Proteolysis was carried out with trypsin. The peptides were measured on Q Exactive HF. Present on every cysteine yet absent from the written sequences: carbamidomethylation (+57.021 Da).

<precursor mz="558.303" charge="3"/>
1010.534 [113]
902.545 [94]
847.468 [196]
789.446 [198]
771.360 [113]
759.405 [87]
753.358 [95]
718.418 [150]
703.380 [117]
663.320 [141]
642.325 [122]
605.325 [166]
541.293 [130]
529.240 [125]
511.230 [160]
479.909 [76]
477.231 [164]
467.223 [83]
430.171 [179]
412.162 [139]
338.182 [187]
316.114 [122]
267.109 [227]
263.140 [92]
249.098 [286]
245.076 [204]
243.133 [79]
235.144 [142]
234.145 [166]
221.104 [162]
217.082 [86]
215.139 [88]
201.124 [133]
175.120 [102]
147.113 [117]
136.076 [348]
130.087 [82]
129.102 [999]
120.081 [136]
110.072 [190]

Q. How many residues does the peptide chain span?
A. It has 14 residues.

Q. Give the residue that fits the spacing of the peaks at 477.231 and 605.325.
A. Peak-to-peak difference 128.094; matches lysine (K), residue mass 128.095.

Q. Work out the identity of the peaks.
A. 147.113 (y1 +K), 234.145 (y2 +S), 477.231 (y4 +NE), 605.325 (y5 +K), 789.446 (y7 +AL), 267.109 (b2 +EH), 430.171 (b3 +Y), 529.240 (b4 +V), 642.325 (b5 +I), 771.360 (b6 +E), 129.102 (y1-H2O), 130.087 (y1-NH3), 249.098 (b2-H2O), 412.162 (b3-H2O), 511.230 (b4-H2O), 753.358 (b6-H2O), 215.139 (internal IE-CO), 217.082 (internal ES), 235.144 (internal YV-CO), 243.133 (internal IE), 263.140 (internal YV), 110.072 (H immonium), 136.076 (Y immonium)

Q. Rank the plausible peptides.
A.
  EHYVIEIALKNESK 99%

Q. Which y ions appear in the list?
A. y1, y2, y4, y5 and y7.

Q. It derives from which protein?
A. Uncharacterized protein (HCBAA847_0965, A0AAI8QGZ6), residues 124 to 137.

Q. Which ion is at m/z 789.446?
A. For m/z 789.446, the assignment is y7: the last 7 residues (ALKNESK), charge 1+.